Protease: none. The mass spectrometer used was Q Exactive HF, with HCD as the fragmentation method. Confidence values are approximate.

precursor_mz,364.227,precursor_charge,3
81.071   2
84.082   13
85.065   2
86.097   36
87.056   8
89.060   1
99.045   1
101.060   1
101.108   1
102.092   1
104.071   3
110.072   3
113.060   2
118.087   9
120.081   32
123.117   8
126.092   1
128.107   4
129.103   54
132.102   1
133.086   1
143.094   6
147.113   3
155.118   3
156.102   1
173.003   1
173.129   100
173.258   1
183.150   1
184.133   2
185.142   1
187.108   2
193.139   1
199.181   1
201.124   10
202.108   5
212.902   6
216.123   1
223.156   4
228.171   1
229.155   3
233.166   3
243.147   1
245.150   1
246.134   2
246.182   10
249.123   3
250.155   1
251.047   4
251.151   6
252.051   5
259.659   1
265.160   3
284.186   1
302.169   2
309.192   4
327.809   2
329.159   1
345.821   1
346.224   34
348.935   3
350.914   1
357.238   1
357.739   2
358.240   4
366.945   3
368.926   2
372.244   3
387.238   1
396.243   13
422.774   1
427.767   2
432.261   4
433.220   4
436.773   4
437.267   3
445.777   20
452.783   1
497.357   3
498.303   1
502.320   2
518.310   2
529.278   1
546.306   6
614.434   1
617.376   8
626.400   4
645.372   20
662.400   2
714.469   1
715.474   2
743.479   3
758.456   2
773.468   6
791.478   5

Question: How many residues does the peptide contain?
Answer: Length: 9 residues.

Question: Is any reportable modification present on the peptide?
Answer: Negative.

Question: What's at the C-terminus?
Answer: Residue: valine (V).

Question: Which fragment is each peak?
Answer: y1 at 118.087 | y2 at 246.182 | y3²⁺ at 173.129 | y5 at 614.434 | y6 at 743.479 | y6²⁺ at 372.244 | y7²⁺ at 445.777 | y8²⁺ at 502.320 | b2 at 201.124 | y2-H2O at 228.171 | y2-NH3 at 229.155 | y7-H2O²⁺ at 436.773 | y7-NH3²⁺ at 437.267 | int(FER) at 433.220 | int(RLVK) at 497.357 | int(ERLV) at 498.303 | int(LFER) at 546.306 | imm(K-NH3) at 84.082 | imm(L/I) at 86.097 | imm(K) at 101.108 | imm(F) at 120.081

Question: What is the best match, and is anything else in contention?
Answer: SLFERLVKV
Match confidence: high
Runners-up: -

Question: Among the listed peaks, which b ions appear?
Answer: b2.

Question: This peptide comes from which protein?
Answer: NFX1-type zinc finger-containing protein 1 (ZNFX1, Q9P2E3), residues 1054 to 1062.

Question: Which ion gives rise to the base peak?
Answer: At m/z 173.129: y3²⁺, corresponding to the last 3 residues (VKV), charge 2+.

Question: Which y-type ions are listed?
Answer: y1, y2, y3, y5, y6, y7 and y8.